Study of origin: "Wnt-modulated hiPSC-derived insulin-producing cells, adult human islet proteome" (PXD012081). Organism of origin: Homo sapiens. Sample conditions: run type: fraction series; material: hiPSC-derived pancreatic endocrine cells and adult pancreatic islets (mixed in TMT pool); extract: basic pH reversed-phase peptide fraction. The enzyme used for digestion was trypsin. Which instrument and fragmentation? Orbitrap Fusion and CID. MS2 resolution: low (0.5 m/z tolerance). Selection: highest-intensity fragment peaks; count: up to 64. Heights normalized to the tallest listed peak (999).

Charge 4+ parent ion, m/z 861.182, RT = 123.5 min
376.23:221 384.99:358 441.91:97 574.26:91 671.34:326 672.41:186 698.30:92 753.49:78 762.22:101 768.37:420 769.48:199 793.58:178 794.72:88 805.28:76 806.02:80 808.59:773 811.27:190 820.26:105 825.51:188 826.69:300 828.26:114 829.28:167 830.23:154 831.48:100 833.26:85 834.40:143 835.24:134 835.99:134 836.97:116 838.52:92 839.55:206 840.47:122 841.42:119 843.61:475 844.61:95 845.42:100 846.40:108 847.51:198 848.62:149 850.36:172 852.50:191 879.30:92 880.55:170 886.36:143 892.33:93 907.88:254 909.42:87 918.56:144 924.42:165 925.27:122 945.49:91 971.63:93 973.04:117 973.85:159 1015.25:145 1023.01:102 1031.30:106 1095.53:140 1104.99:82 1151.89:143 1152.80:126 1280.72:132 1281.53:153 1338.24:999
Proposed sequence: (+229.16)-LEFDYSEDK(+229.16)SSWDNQQENPPPTK(+229.16), very strong
Mods: a TMT 6/10/11-plex tag on the N-terminus, a TMT 6/10/11-plex tag on K9 and a TMT 6/10/11-plex tag on K23 | Chemical formula: C144[13C]12H232N33[15N]3O51 | Explained intensity: 27%
Identified fragments: 376.23 y1 | 384.99 y5++ | 441.91 y6++ | 574.26 y3 | 671.34 y4 | 672.41 y4 13C | 768.37 y5 | 769.48 y5 13C | 793.58 b9++ | 820.26 y17+++ | 879.30 b5-H2O | 880.55 b11++ | 1031.30 b13++ | 1095.53 b7-H2O | 1151.89 b15++ | 1280.72 b17++